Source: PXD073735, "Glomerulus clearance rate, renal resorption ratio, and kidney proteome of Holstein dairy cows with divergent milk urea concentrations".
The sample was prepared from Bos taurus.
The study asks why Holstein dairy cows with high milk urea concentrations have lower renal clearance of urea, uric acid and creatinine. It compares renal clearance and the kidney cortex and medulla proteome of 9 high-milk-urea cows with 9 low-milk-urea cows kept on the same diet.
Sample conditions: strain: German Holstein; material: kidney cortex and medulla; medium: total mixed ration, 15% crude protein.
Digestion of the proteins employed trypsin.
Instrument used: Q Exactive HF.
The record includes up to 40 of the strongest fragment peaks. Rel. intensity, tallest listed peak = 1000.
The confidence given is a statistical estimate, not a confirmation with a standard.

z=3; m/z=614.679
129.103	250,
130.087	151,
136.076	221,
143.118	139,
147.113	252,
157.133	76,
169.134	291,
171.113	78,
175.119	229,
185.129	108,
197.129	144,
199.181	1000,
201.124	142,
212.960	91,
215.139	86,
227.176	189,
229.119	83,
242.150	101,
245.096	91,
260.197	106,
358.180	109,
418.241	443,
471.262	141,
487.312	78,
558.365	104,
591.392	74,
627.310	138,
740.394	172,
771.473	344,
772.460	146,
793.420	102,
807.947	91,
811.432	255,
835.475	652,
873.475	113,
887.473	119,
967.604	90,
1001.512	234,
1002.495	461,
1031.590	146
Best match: AGLQEAGLAPVPM[+15.9949]IIFAK
Reliability: 90%
Alternative assignments: none
Modifications: oxidation on M13
Monoisotopic mass: 1841.0121 Da
Cleavages seen: 7 of 17
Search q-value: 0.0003
Organism: Bos taurus
Stretches of unproven order: A1-L3, Q4-G7, P10-V11, P12-M13, I14-A17
Matched peaks: 129.103 = y1-H2O; 130.087 = y1-NH3; 147.113 = y1; 201.124 = y2-NH3; 242.150 = b3; 358.180 = int. PM[+15.9949]I; 418.241 = y7++; 471.262 = int. PM[+15.9949]II; 591.392 = y5; 627.310 = b7; 740.394 = b8; 771.473 = y7-CH4SO; 793.420 = b9-H2O; 811.432 = b9; 835.475 = y7; 967.604 = y9-CH4SO; 1031.590 = y9